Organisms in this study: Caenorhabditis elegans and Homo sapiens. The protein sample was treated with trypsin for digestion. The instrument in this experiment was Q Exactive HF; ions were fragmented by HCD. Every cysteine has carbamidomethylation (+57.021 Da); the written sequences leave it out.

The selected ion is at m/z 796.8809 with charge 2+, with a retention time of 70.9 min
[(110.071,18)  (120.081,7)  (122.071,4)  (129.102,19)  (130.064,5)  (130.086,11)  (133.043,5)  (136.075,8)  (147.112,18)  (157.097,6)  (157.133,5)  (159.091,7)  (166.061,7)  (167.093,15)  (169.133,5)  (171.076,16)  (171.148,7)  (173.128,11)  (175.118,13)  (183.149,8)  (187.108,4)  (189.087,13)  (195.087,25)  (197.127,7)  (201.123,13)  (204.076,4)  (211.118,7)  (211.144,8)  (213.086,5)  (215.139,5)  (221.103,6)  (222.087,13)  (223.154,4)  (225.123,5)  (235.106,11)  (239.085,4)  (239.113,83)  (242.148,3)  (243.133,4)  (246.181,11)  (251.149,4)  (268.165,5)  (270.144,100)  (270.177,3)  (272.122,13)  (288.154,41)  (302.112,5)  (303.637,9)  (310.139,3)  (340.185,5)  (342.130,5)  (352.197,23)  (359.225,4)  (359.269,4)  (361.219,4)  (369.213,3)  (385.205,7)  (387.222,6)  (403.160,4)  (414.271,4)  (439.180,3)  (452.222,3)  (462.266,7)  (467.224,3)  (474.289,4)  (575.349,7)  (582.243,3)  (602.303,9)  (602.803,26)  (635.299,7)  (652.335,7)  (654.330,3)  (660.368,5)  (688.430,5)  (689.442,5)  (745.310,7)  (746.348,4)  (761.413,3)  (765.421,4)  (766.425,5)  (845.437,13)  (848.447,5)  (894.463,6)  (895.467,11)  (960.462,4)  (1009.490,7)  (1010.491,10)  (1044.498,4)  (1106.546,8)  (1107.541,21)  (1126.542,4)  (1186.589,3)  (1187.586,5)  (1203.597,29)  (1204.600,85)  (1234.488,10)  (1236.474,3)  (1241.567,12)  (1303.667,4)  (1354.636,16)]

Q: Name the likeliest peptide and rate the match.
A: THIDDYSTWDIVK, 0.99

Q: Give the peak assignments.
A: 239.113 b2 | 352.197 b3 | 129.102 y1-H2O | 110.071 immonium H | 147.112 y1 | 1354.636 y11 | 1241.567 y10 | 130.086 y1-NH3 | 246.181 y2 | 1234.488 b10 | 136.075 immonium Y | 159.091 immonium W | 211.118 a2 | 745.310 b6 | 221.103 b2-H2O | 848.447 y7 | 660.368 y5 | 474.289 y4 | 746.348 y12^2+ | 403.160 TWD internal | 359.269 y3 | 1126.542 y9 | 582.243 b5 | 467.224 b4 | 761.413 y6

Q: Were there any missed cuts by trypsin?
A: Count: 0.

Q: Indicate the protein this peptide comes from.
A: Palmitoyltransferase ZDHHC17 (ZDHHC17, Q8IUH5, Homo sapiens), residues 51 to 63.

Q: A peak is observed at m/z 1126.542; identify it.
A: You are looking at y9 at m/z 1126.542, which corresponds to the last 9 residues (DYSTWDIVK), charge 1+.